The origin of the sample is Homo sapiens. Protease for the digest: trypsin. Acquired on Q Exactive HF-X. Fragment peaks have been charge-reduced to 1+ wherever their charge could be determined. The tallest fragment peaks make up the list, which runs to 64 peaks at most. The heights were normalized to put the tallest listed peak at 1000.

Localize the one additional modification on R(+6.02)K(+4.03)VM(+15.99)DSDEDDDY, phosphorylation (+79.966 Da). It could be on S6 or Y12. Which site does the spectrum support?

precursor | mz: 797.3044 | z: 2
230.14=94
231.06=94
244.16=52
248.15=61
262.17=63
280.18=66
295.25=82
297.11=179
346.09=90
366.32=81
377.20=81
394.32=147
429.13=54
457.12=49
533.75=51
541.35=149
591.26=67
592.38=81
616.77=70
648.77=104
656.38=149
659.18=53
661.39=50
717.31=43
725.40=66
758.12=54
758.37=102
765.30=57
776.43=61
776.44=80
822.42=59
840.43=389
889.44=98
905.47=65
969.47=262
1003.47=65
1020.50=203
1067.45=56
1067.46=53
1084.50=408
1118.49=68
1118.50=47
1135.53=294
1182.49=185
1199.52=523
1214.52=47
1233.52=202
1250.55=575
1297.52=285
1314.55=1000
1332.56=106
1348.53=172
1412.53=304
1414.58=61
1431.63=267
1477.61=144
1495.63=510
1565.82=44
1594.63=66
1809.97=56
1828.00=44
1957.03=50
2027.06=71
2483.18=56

y2 at 297.11, b8 at 1067.45 and b11 at 1412.53 can be explained by S6 but not by Y12. S6 is the modified position, so the peptide reads R(+6.02)K(+4.03)VM(+15.99)DS(+79.97)DEDDDY.

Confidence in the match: 99%
Peak identities:
* 231.06 = internal DD
* 295.25 = b2
* 297.11 = y2
* 346.09 = internal DDD
* 366.32 = a3
* 394.32 = b3
* 541.35 = b4
* 592.38 = b5-CH4SO
* 656.38 = b5
* 725.40 = b6-H3PO4
* 765.30 = p-CH4SO^2+
* 840.43 = b7-H3PO4
* 969.47 = b8-H3PO4
* 1067.45 = b8
* 1084.50 = b9-H3PO4
* 1199.52 = b10-H3PO4
* 1314.55 = b11-H3PO4
* 1348.53 = b11-CH4SO
* 1412.53 = b11